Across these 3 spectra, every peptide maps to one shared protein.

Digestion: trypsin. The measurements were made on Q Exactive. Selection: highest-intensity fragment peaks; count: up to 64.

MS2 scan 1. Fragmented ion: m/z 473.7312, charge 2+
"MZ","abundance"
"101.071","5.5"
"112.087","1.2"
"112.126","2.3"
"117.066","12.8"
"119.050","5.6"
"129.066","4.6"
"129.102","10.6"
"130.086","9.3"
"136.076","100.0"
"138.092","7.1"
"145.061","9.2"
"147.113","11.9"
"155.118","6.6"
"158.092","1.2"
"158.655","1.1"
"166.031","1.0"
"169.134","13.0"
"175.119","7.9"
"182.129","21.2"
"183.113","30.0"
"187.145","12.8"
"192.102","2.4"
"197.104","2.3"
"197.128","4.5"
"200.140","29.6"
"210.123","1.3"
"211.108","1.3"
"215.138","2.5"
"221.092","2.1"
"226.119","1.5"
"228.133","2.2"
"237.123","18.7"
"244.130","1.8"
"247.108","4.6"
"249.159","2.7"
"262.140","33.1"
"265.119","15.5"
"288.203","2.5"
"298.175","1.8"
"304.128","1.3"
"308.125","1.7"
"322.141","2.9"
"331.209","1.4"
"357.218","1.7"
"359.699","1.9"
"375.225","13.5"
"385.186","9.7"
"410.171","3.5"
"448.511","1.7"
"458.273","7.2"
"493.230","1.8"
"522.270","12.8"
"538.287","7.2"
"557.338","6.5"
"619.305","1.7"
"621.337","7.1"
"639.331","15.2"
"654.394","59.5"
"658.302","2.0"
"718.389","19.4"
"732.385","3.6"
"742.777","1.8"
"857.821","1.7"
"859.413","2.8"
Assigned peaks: y1 +K (147.11) | y2 +D (262.14) | y3 +I (375.23) | y4 +Y (538.29) | y5 +T (639.33) | y7 +GY (859.41) | b2 +SG (145.06) | b3 +Y (308.13) | y1-H2O (129.10) | y1-NH3 (130.09) | y2-H2O (244.13) | y3-H2O (357.22) | a2 (117.07) | internal GYT-H2O (304.13) | internal GYT (322.14) | internal TYID (493.23) | Imm-Y (136.08)
Assignment: SGYTYIDK [almost certain]

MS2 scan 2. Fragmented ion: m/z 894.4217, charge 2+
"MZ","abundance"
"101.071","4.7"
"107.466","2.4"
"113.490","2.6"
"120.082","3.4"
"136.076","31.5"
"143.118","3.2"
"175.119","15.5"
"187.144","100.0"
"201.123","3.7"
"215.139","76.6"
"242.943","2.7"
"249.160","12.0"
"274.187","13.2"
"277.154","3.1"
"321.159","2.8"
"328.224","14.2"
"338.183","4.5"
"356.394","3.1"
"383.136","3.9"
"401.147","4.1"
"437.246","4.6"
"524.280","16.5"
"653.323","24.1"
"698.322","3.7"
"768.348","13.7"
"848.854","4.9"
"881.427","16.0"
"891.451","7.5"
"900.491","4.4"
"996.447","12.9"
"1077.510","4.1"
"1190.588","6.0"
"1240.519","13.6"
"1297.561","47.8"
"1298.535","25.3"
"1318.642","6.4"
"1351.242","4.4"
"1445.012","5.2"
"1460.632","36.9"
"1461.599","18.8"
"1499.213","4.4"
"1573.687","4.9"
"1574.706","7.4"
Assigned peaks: y1 +R (175.12) | y2 +Y (338.18) | y3 +V (437.25) | y4 +S (524.28) | y5 +E (653.32) | y6 +D (768.35) | y7 +L (881.43) | y8 +D (996.45) | y10 +DE (1240.52) | y11 +G (1297.56) | y12 +Y (1460.63) | y13 +I (1573.69) | b2 +TI (215.14) | b3 +I (328.22) | y2-NH3 (321.16) | a2 (187.14) | internal IY-CO (249.16) | internal IY (277.15) | Imm-Y (136.08)
Assignment: TIIYGDEDLDESVYR [almost certain]

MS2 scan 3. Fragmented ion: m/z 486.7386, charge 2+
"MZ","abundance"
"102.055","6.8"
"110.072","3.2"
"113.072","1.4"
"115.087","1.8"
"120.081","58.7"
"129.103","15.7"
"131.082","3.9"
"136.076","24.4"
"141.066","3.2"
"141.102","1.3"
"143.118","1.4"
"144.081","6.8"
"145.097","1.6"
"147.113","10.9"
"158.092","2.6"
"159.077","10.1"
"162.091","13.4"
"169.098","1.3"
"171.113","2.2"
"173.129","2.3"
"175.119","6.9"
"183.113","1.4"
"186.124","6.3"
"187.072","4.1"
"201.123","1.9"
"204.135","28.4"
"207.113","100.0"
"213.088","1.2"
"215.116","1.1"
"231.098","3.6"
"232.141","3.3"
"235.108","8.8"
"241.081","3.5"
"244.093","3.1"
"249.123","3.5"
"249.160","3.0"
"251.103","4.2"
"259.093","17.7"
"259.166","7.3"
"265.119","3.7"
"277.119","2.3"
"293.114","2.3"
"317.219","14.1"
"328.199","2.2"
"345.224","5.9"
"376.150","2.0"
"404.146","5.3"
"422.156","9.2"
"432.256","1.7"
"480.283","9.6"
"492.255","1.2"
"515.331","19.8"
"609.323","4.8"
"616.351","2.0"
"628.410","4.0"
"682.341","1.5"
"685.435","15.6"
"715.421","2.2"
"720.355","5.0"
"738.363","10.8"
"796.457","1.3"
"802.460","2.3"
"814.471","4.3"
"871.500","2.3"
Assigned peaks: y1 +K (147.11) | y2 +G (204.14) | y3 +L (317.22) | y4 +Y (480.28) | y5 +E (609.32) | y6 +E (738.36) | b2 +SF (235.11) | y1-H2O (129.10) | y2-H2O (186.12) | y6-H2O (720.36) | a2 (207.11) | internal LG-CO (143.12) | internal LG (171.11) | internal EE-CO (231.10) | internal EE-H2O (241.08) | internal FE-CO (249.12) | internal EE (259.09) | internal EY-CO (265.12) | internal FE (277.12) | internal EY (293.11) | internal EEY-H2O (404.15) | internal EEY (422.16) | Imm-E (102.06) | Imm-F (120.08) | Imm-Y (136.08)
Assignment: SFEEYLGK [almost certain]
Further peaks fit a co-eluting peptide: TGEGLGIIGR, 2+, precursor 486.78. Ions: b2 (159.08) | y1 (175.12) | y2 (232.14) | y3 (345.22) | y5 (515.33) | y7 (685.44) | y9 (871.50)

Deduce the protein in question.
Rhodanese domain-containing protein (TPE_1769, S6A0L5, Treponema pedis).

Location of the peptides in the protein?
TIIYGDEDLDESVYR (110-124), SFEEYLGK (349-356), SGYTYIDK (358-365).

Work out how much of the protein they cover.
The peptides include 31 of the 479 residues of the protein (6%).